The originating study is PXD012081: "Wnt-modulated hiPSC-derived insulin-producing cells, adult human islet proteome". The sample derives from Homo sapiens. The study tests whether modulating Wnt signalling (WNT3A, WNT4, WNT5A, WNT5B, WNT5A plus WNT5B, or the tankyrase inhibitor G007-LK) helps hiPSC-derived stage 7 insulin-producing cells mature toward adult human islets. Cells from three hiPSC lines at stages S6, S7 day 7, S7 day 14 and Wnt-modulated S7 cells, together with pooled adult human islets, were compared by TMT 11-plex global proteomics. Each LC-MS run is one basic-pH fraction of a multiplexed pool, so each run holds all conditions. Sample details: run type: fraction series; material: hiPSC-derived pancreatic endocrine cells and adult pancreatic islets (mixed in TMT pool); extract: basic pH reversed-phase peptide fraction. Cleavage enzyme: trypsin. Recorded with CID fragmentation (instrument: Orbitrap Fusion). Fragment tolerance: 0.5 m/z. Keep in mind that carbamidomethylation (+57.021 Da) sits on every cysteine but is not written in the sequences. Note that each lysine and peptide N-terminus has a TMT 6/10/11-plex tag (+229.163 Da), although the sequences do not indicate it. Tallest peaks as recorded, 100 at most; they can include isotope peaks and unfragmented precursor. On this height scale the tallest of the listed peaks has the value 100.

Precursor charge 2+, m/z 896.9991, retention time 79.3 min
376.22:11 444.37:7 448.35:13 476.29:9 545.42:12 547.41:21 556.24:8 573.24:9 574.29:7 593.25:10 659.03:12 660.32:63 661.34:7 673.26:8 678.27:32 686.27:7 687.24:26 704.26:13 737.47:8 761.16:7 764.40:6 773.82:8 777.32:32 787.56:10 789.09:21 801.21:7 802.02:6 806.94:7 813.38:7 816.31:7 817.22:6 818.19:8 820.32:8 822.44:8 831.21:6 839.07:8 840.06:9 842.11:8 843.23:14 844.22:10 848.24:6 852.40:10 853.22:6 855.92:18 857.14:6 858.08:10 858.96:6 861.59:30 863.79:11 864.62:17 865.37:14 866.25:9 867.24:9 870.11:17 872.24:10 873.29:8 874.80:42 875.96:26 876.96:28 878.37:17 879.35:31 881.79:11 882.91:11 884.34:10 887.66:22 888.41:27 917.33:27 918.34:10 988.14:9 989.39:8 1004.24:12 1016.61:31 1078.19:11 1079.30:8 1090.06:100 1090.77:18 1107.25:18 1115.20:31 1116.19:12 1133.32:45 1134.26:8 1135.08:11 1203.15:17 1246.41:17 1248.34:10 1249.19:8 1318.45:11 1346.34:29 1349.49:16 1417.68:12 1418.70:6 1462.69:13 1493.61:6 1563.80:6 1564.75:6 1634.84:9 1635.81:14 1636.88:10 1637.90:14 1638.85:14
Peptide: TLTDEQVVMGNK [0.99]
Precursor error: +1.7 ppm
Intensity explained: 28%
Backbone bonds with an ion: 10 of 11
Protein: Vacuolar protein sorting-associated protein 8 homolog (VPS8, Q8N3P4)
Organism: Homo sapiens
Observed mass: 1791.984 Da
Ions assigned: 376.22 y1, 444.37 b2, 545.42 b3, 547.41 y3, 660.32 b4, 678.27 y4, 777.32 y5, 789.09 b5, 917.33 b6, 918.34 b6 isotope, 1004.24 y7, 1016.61 b7, 1133.32 y8, 1134.26 y8 isotope, 1246.41 b9, 1248.34 y9, 1249.19 y9 isotope, 1349.49 y10, 1417.68 b11, 1418.70 b11 isotope, 1462.69 y11